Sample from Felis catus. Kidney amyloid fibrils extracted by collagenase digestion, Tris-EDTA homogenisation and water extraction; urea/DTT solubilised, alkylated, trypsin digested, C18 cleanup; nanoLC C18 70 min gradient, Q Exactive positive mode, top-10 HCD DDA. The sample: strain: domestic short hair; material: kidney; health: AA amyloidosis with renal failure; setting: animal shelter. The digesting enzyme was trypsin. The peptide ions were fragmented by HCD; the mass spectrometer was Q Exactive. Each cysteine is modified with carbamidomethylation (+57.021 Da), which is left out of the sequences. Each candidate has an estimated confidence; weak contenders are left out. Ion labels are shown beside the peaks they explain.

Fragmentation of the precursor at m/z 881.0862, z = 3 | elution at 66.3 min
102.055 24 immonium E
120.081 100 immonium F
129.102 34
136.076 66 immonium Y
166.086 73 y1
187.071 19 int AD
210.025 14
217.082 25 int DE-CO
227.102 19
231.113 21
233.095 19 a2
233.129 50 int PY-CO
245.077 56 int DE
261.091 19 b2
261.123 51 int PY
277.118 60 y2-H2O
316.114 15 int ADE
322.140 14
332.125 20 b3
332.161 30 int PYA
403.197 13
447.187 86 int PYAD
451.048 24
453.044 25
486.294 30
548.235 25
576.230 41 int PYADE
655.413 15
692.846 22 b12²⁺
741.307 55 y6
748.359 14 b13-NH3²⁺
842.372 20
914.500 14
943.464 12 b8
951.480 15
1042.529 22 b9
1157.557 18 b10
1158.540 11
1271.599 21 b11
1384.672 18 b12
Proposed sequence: MEAVLRENVDNLQSSLTPYADEF, probability 90%
Chemical formula: C114H177N29O41S; Backbone bonds with an ion: 9 of 22; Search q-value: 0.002; Source protein: Apolipoprotein A-IV (APOA4, M3W955); Protein positions: 164-186; Specificity: one end was not made by the enzyme